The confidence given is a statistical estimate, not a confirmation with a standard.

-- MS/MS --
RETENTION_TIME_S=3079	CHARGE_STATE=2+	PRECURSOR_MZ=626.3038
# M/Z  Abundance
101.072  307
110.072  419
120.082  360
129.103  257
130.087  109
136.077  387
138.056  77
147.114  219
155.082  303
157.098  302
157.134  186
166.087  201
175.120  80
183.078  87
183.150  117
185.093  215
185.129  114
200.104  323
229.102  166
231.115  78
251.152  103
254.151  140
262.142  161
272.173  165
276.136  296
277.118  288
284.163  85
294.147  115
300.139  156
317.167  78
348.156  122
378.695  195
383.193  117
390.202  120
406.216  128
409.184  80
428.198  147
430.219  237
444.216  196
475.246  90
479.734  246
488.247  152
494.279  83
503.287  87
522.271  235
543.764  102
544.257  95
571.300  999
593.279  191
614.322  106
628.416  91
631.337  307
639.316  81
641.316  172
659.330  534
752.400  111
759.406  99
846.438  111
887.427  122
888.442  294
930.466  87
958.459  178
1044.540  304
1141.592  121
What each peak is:
m/z 166.09: y1
m/z 294.15: y2
m/z 593.28: y5
m/z 185.09: b2
m/z 409.18: b4
m/z 522.27: b5
m/z 659.33: b6
m/z 378.70: b7++
m/z 887.43: b8
m/z 444.22: b8++
m/z 958.46: b9
m/z 479.73: b9++
m/z 543.76: b10++
m/z 276.14: y2-H2O
m/z 277.12: y2-NH3
m/z 348.16: y3-NH3
m/z 641.32: b6-H2O
m/z 157.10: a2
m/z 631.34: a6
m/z 930.47: a9
m/z 300.14: int(PMA)
m/z 428.20: int(PMAQ)
m/z 475.25: int(SHLH)
m/z 101.07: imm. Q
m/z 110.07: imm. H
m/z 120.08: imm. F
Candidate peptides:
1. SPSHLHPMAQF [confident, 99%]
Chemical formula: C56H82N16O15S
Calculated mass: 1250.5866 Da
Precursor error: +5.1 ppm
Matched intensity: 46%
Bonds covered: 8 of 10
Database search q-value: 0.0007
Protein: Citrate synthase (CIT1, A0A1D8PSH3)
Residues: 157-167
Organism: Candida albicans
Cleavage: one end was not made by the enzyme
Stretches of unproven order: S1-P2, S3-H4

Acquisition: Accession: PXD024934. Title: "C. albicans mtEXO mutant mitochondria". The sample is from Candida albicans. Conditions of this sample: material: isolated mitochondria; extract: FASP trypsin digest. Digestion enzyme: trypsin. How were the spectra acquired? On LTQ Orbitrap Elite, using HCD.